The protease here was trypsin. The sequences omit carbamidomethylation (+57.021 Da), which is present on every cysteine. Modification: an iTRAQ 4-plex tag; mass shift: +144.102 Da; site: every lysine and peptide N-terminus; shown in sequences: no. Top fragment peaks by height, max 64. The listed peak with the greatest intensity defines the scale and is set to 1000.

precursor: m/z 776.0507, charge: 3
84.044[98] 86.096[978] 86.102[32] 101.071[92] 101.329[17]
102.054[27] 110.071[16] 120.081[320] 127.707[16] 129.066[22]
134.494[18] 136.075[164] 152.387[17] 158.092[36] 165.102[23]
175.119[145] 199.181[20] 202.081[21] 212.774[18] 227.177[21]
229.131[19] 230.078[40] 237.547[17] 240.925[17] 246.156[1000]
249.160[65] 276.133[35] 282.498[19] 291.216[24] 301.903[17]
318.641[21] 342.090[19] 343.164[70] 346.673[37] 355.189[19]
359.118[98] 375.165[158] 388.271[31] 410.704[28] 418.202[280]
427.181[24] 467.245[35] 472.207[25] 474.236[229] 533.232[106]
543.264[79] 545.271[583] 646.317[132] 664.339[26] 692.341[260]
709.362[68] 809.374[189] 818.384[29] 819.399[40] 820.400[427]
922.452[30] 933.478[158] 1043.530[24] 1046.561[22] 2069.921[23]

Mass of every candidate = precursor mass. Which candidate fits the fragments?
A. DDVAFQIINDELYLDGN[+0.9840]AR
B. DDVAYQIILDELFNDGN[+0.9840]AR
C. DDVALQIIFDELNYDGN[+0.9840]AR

Candidate A: DDVAFQIINDELYLDGN[+0.9840]AR. Number of matched b and y ions: 14 for A, 7 for B and 7 for C.

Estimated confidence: 99%
Identified fragments:
  175.12 y1
  246.16 y2
  418.20 y4
  533.23 y5
  646.32 y6
  809.37 y7
  922.45 y8
  375.17 b2
  474.24 b3
  545.27 b4
  692.34 b5
  820.40 b6
  933.48 b7
  1046.56 b8
  158.09 y1-NH3
  229.13 y2-NH3
  664.34 a5
  199.18 int II-CO
  202.08 int ND-CO
  227.18 int II
  230.08 int ND
  276.13 int FQ
  359.12 int NDE
  472.21 int INDE
  84.04 imm. E-H2O
  86.10 imm. L/I
  101.07 imm. Q
  102.05 imm. E
  120.08 imm. F
  136.08 imm. Y